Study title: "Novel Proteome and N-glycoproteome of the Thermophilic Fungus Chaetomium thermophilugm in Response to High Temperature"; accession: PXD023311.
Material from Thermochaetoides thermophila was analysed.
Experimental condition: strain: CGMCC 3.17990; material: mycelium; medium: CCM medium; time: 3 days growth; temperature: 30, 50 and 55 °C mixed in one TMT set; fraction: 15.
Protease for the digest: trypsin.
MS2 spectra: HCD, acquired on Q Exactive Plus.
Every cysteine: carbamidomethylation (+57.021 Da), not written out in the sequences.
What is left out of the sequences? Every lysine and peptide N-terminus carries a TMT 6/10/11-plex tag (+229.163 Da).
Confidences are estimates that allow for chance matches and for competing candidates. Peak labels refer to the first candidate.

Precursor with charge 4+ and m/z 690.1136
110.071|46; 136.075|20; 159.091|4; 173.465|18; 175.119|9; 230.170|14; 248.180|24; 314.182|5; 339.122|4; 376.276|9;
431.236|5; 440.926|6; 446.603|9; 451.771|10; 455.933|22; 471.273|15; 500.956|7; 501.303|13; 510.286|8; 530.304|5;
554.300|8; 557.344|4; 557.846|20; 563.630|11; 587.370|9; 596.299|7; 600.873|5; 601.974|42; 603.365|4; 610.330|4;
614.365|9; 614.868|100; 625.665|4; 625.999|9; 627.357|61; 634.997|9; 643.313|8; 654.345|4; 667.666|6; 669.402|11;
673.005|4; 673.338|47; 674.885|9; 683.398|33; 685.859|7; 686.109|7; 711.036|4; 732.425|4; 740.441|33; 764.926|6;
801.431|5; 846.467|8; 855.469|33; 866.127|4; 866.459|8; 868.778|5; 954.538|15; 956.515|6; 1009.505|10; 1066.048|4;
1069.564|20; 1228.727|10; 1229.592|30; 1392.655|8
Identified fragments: 175.119 = y(1), 431.236 = y(3), 530.304 = y(4), 627.357 = y(5), 314.182 = y(5)²⁺, 740.441 = y(6), 855.469 = y(7), 954.538 = y(8), 1069.564 = y(9), 1229.592 = y(10), 1392.655 = y(11), 451.771 = b(4)²⁺, 501.303 = b(5)²⁺, 557.846 = b(6)²⁺, 1228.727 = b(7), 614.868 = b(7)²⁺, 683.398 = b(8)²⁺, 455.933 = b(8)³⁺, 764.926 = b(9)²⁺, 510.286 = b(9)³⁺, 563.630 = b(10)³⁺, 601.974 = b(11)³⁺, 634.997 = b(12)³⁺, 1009.505 = b(13)²⁺, 673.338 = b(13)³⁺, 1066.048 = b(14)²⁺, 711.036 = b(14)³⁺, 610.330 = y(5)-NH3, 674.885 = b(8)-NH3²⁺, 685.859 = prec-NH3⁴⁺, 110.071 = Imm-H, 136.075 = Imm-Y, 230.170 = intact tag, 686.109 = prec-NH3⁴⁺ 13C
Proposed peptide: KGEEVLNHYCDVDLPVQQR
How sure: 99%
Competing matches: none found
Modified residues: only the fixed ones
Elemental formula: C114[13C]8H195N31[15N]2O37S
Precursor error: -2.5 ppm
Source protein: SET domain-containing protein (CTHT_0025380, G0S5Y6)
Position in protein: 507-525